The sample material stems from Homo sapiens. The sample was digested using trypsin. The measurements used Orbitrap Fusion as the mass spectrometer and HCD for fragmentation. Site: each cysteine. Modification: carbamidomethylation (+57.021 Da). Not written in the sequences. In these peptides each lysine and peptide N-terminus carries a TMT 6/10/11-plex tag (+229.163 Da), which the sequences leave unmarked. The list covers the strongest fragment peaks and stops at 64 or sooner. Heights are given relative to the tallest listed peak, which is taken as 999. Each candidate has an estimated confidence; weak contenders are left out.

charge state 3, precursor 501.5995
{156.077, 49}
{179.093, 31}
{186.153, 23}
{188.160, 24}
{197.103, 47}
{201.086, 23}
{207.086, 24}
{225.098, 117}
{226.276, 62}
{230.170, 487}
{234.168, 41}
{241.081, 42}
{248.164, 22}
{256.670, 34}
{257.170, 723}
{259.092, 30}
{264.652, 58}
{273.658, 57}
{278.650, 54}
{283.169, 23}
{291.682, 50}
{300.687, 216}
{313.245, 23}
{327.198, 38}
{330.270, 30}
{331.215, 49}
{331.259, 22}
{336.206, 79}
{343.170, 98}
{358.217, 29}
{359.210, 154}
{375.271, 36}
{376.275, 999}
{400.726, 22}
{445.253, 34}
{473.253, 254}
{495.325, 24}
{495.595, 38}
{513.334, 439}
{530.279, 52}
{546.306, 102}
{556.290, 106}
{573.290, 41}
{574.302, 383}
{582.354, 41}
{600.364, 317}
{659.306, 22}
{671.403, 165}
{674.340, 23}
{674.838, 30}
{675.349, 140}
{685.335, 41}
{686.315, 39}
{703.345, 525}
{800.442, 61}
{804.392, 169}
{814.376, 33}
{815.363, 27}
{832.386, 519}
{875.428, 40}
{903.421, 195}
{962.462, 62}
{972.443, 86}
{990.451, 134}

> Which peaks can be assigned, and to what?
internal SH-CO: 197.103
internal EA: 201.086
internal SH-H2O: 207.086
internal SH: 225.098
cleaved tag: 230.170
internal EE-H2O: 241.081
y2 2+: 257.170
internal EE: 259.092
y3-H2O 2+: 291.682
y3 2+: 300.687
y4-H2O 2+: 327.198
a1: 331.215
y4 2+: 336.206
b1: 359.210
y1: 376.275
y5 2+: 400.726
b2: 473.253
y2-H2O: 495.325
precursor-H2O 3+: 495.595
y2: 513.334
a3: 546.306
b3-H2O: 556.290
b3: 574.302
y3-H2O: 582.354
y3: 600.364
y4: 671.403
a4: 675.349
b4-H2O: 685.335
b4-NH3: 686.315
b4: 703.345
y5: 800.442
a5: 804.392
b5-H2O: 814.376
b5-NH3: 815.363
b5: 832.386
a6: 875.428
b6: 903.421
a7: 962.462
b7-H2O: 972.443
b7: 990.451

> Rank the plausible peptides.
ENTEEASHK
Certainty: secure, 99%

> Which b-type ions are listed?
b1, b2, b3, b4, b5, b6 and b7.

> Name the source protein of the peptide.
Zinc finger and BTB domain-containing protein 11 (ZBTB11, O95625), residues 562 to 570.

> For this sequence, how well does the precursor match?
Using the theoretical m/z of 501.5999, one obtains an error of -0.8 ppm.